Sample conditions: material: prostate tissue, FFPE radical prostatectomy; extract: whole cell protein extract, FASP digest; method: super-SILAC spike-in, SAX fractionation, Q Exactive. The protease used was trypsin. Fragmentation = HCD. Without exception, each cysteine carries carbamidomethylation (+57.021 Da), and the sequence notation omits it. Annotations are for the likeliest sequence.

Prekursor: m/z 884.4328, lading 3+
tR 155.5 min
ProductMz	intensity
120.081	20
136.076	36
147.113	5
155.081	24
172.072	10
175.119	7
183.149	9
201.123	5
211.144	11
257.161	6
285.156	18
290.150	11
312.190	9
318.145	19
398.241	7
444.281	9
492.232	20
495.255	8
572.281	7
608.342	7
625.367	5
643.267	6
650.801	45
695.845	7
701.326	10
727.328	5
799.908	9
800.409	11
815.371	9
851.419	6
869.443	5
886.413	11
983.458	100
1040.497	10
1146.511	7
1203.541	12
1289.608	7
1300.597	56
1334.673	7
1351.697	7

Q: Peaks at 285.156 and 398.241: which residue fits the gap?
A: The gap is 113.085, which matches leucine or isoleucine (L/I), residue mass 113.084.

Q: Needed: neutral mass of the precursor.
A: 2650.277 Da; that is (m/z − 1.00728) times 3.

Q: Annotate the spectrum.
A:
| m/z | ion |
|---|---|
| 983.458 | y8+ |
| 1300.597 | y11+ |
| 650.801 | y11++ |
| 136.076 | Imm-Y |
| 155.081 | internal PG |
| 492.232 | y8++ |
| 318.145 | internal PGY |
| 285.156 | b3+ |
| 1203.541 | y10+ |
| 886.413 | y7+ |
| 211.144 | internal PL |
| 1040.497 | b11+ |
| 701.326 | y5+ |
| 172.072 | b2+ |
| 815.371 | y6+ |
| 183.149 | internal PL-CO |
| 312.190 | internal PLT |
| 495.255 | b5-NH3+ |
| 572.281 | y4+ |
| 1146.511 | y9+ |
| 1351.697 | b14+ |
| 175.119 | y1+ |
| 608.342 | b6-NH3+ |
| 398.241 | b4+ |
| 851.419 | b9-NH3+ |
| 257.161 | a3+ |
| 625.367 | b6+ |

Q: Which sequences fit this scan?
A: GNILNLN[+0.9840]GAGDPLTPGYPANEYAYR 98%

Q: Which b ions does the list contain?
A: b2, b3, b4, b6, b11 and b14.

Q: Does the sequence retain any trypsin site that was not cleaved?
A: Count: 0.

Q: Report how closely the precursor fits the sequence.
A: Using the theoretical m/z of 884.4294, one obtains an error of +3.9 ppm.

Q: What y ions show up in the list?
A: y1, y4, y5, y6, y7, y8, y9, y10 and y11.